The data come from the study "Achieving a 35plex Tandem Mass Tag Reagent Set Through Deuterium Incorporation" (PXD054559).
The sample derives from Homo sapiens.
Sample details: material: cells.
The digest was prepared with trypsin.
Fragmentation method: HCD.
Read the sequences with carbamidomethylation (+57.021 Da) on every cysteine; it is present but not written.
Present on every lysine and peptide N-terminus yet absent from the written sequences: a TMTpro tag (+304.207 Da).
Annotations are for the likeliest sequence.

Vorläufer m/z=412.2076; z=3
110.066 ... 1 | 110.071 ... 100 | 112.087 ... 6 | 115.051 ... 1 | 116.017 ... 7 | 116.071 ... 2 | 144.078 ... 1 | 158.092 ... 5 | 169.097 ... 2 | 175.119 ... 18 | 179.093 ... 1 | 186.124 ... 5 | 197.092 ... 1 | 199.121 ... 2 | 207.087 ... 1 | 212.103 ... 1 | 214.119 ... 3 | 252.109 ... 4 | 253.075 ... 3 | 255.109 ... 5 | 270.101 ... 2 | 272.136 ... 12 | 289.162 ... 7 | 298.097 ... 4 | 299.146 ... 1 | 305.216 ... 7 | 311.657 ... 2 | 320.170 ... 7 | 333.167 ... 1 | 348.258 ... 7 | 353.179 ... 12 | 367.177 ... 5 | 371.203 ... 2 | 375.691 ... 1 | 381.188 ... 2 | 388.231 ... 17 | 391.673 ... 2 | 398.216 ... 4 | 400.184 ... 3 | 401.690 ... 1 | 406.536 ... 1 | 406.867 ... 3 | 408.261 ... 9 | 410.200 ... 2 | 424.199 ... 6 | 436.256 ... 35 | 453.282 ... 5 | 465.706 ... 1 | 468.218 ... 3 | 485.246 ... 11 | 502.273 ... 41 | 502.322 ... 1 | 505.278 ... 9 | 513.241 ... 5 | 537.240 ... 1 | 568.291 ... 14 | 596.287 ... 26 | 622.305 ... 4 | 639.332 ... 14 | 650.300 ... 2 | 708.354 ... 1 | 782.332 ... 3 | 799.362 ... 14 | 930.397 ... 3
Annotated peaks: 175.119 [y1] | 289.162 [y2] | 388.231 [y3] | 502.273 [y4] | 639.332 [y5] | 320.170 [y5 2+] | 799.362 [y6] | 400.184 [y6 2+] | 436.256 [b1] | 596.287 [b2] | 367.177 [b3 2+] | 424.199 [b4 2+] | 158.092 [y1-NH3] | 272.136 [y2-NH3] | 371.203 [y3-NH3] | 485.246 [y4-NH3] | 622.305 [y5-NH3] | 311.657 [y5-NH3 2+] | 782.332 [y6-NH3] | 391.673 [y6-NH3 2+] | 408.261 [a1] | 568.291 [a2] | 406.536 [parent-NH3 3+] | 186.124 [int. NV-CO] | 214.119 [int. NV] | 252.109 [int. HN] | 270.101 [int. CH-CO] | 298.097 [int. CH] | 110.071 [immonium H] | 112.087 [immonium R-NH3] | 305.216 [intact tag]
Top hit: MCHNVNR
ID confidence: confident
Other contenders: -
Modified residues: only the fixed ones; Molecular formula: C43[13C]7H84N16[15N]2O14S2; Monoisotopic mass: 1233.6031 Da; Share of listed intensity explained: 80%; Bond coverage: 6 of 6; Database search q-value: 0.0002; Protein: GMP synthase [glutamine-hydrolyzing] (GMPS, P49915); Residues: 553-559; Residues the ladder does not order: none